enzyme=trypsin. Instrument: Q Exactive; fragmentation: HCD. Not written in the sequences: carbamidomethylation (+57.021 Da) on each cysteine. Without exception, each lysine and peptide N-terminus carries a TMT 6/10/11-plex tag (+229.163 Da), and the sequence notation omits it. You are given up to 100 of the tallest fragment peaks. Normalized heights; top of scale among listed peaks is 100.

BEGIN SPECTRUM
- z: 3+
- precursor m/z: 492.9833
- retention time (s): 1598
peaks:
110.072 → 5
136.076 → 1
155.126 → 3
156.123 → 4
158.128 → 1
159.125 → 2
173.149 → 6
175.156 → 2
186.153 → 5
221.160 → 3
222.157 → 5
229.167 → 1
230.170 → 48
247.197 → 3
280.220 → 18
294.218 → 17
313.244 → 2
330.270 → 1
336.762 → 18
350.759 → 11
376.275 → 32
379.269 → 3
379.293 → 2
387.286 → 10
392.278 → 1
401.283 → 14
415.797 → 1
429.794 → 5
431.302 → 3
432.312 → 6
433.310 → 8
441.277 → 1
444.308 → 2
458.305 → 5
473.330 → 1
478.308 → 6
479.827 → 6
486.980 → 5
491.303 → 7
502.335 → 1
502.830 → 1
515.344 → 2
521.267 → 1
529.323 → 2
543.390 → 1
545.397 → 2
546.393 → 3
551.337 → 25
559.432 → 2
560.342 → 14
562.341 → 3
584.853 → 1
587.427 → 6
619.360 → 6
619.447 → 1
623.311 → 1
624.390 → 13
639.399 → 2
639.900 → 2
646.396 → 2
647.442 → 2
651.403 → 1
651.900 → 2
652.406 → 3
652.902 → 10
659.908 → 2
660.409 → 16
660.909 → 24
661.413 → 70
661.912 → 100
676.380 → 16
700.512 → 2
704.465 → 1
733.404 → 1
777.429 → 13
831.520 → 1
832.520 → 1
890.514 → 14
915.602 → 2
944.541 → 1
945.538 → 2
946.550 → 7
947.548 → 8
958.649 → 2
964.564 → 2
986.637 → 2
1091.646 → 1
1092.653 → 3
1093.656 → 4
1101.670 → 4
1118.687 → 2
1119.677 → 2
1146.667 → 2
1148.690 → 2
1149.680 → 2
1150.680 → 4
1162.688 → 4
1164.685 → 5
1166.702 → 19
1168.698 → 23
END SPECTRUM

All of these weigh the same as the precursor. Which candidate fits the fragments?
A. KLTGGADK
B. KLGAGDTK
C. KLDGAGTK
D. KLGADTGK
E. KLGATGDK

Choice A, KLTGGADK. Matched b and y ion counts: 18 for A, 10 for B, 9 for C, 10 for D and 12 for E.

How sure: almost certain
Annotation:
230.17	cleaved tag
294.22	b(1)^2+
350.76	b(2)^2+
376.28	y(1)
392.28	b(3)-H2O^2+
401.28	b(3)^2+
429.79	b(4)^2+
458.31	b(5)^2+
486.98	precursor-H2O^3+
491.30	y(2)
551.34	b(7)^2+
559.43	a(1)
562.34	y(3)
587.43	b(1)
619.36	y(4)
676.38	y(5)
700.51	b(2)
777.43	y(6)
890.51	y(7)
915.60	b(5)
958.65	a(6)
986.64	b(6)
1101.67	b(7)